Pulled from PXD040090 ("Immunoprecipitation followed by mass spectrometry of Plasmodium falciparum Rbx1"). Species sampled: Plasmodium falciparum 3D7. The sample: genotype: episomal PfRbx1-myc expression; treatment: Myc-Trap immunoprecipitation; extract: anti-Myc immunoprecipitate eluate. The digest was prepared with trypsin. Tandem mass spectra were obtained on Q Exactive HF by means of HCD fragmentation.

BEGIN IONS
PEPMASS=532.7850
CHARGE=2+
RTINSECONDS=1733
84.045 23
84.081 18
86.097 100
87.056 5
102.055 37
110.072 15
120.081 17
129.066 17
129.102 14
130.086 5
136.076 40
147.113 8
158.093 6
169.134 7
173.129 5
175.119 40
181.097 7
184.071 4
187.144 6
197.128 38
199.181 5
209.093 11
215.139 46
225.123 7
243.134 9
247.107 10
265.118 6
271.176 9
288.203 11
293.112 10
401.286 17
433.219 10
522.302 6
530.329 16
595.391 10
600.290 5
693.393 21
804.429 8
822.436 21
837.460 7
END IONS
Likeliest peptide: EIEYELLR
Reliability: confident, 99%
Other contenders: none found
Calculated monoisotopic mass: 1063.5550 Da; Intensity explained: 65%; Backbone bonds with an ion: 6 of 7; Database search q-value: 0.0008
Annotated peaks:
* 84.045 = immonium E-18
* 86.097 = immonium L/I
* 102.055 = a1
* 136.076 = immonium Y
* 158.093 = y1-17
* 175.119 = y1
* 215.139 = a2
* 225.123 = b2-18
* 243.134 = b2
* 265.118 = int. EY-28
* 271.176 = y2-17
* 288.203 = y2
* 293.112 = int. EY
* 401.286 = y3
* 530.329 = y4
* 693.393 = y5
* 804.429 = y6-18
* 822.436 = y6